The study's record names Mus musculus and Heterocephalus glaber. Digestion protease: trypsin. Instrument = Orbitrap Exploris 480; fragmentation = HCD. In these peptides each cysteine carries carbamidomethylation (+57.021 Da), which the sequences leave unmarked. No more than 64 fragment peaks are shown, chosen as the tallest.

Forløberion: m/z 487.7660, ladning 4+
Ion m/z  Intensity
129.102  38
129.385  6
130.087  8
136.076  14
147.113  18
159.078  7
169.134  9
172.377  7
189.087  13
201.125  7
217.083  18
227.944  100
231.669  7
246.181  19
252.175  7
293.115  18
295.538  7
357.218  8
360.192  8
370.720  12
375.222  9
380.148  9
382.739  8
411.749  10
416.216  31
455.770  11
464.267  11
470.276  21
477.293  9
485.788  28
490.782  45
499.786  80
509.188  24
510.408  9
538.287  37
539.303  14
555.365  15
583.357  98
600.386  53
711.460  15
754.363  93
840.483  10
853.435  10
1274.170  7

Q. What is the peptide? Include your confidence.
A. RLEALKESAPVSEYQ[Deamidated]VK
Posterior probability: 98%

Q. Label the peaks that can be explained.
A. 147.11: y_1, 246.18: y_2, 375.22: y_3, 538.29: y_4, 754.36: y_6, 853.44: y_7, 470.28: b_4, 583.36: b_5, 711.46: b_6, 464.27: b_8^2, 499.79: b_9^2, 129.10: y_1-H2O, 130.09: y_1-NH3, 411.75: b_7-H2O^2, 490.78: b_9-H2O^2, 539.30: b_10-H2O^2, 555.37: a_5, 159.08: int(SA), 189.09: int(ES-CO), 217.08: int(ES), 293.12: int(EY), 380.15: int(SEY), 416.22: int(KESA), 509.19: int(SEYQ[Deamidated]), 136.08: Imm-Y

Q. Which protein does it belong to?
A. Apolipoprotein A-I (Apoa1, G5BQH5, Heterocephalus glaber), residues 200 to 216.